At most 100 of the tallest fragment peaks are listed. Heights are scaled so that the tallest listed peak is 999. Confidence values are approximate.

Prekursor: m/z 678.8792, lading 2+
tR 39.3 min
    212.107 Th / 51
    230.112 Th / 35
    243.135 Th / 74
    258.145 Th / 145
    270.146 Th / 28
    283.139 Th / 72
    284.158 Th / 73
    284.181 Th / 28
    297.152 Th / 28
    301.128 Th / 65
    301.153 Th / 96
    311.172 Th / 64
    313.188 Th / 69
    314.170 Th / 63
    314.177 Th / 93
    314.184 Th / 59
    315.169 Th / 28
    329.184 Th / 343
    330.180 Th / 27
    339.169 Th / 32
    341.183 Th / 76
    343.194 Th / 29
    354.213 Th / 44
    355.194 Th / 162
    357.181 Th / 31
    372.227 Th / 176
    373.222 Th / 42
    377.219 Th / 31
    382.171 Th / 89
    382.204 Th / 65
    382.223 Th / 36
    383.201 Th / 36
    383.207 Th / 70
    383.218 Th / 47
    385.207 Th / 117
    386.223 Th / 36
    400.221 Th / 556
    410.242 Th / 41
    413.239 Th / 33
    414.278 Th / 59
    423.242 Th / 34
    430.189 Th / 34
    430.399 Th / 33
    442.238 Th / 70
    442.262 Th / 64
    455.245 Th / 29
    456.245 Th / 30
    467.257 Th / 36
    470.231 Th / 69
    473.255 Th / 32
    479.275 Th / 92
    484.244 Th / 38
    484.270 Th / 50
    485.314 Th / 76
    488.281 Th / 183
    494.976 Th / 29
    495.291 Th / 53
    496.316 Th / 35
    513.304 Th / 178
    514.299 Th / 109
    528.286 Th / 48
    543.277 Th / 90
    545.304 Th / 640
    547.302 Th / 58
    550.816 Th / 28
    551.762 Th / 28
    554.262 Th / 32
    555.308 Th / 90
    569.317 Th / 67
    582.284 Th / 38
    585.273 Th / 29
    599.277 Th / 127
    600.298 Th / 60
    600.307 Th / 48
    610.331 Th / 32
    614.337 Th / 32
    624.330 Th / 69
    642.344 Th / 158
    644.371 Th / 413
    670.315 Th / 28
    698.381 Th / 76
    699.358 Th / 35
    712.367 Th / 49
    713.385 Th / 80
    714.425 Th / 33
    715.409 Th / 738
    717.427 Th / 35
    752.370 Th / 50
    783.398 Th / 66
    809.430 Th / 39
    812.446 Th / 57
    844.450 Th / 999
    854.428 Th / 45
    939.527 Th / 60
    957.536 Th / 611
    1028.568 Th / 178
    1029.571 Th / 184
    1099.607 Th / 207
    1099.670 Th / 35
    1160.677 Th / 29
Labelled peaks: {"internal IE": 243.135, "b_3": 258.145, "b_4-H2O": 311.172, "internal AVAA": 313.188, "internal AIE": 314.170, "y_7-NH3 2+": 314.177, "b_4": 329.184, "a_5": 372.227, "b_5-H2O": 382.204, "internal AAIE": 385.207, "b_5": 400.221, "internal IEAV": 413.239, "y_10 2+": 479.275, "y_5": 488.281, "b_6-H2O": 495.291, "b_6": 513.304, "y_6-NH3": 528.286, "y_6": 545.304, "b_7-H2O": 624.330, "b_7": 642.344, "y_7": 644.371, "y_8-NH3": 698.381, "b_8": 713.385, "y_8": 715.409, "b_9": 812.446, "y_9": 844.450, "y_10-H2O": 939.527, "y_10": 957.536, "y_11": 1028.568, "y_11 isotope": 1029.571, "y_12": 1099.607}
Matches:
  SAVAAIEAVGGNAVK (99%)
Elemental formula: C58H101N17O20
Mass error: +2.2 ppm
Share of listed intensity explained: 67%

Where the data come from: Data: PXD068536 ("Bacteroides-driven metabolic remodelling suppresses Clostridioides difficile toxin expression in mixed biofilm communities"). Sample species: Phocaeicola dorei CL02T00C15. Sample details: strain: CL02T00C15; medium: SAB+ broth. Cleaved with trypsin. The spectra were recorded on timsTOF Pro.